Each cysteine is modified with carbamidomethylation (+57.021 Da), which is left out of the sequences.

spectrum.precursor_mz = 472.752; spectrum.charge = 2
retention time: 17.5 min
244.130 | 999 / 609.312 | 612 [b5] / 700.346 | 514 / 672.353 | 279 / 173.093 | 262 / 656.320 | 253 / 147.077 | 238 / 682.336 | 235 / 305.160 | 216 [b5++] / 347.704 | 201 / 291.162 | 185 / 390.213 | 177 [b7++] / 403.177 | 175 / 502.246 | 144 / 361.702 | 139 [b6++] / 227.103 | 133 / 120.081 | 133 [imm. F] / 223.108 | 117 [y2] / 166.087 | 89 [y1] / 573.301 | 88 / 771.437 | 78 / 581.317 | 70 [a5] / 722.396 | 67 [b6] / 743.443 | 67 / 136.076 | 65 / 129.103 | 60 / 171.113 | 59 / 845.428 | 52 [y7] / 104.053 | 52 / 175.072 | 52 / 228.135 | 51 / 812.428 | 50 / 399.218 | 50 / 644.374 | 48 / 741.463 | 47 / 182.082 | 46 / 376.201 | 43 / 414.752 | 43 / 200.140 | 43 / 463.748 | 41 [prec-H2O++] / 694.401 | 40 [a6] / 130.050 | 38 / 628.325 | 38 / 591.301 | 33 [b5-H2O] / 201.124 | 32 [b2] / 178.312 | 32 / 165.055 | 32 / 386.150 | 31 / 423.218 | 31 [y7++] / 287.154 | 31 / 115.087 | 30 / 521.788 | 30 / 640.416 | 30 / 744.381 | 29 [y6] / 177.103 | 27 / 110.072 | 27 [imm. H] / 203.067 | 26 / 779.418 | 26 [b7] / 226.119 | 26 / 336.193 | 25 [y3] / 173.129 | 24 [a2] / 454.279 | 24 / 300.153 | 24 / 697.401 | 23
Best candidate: VTRDHLGF (prob. 99%)
PTMs: none; Chemical formula: C42H65N13O12; Monoisotopic mass: 943.4876 Da; Matched intensity: 28%; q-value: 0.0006; From protein: Carboxypeptidase N subunit 2 (CPN2, P22792); Position in protein: 447-454; Taxon: Homo sapiens; Neutral mass: 943.489 Da; Cleavage: one end was not made by the enzyme

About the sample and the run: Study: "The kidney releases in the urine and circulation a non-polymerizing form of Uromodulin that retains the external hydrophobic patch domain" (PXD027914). The sample analysed here came from Homo sapiens. Recorded for this sample: method: Orbitrap Fusion Lumos, chymotrypsin digest, EThcD. Proteins were proteolysed with chymotrypsin. Fragmentation: HCD.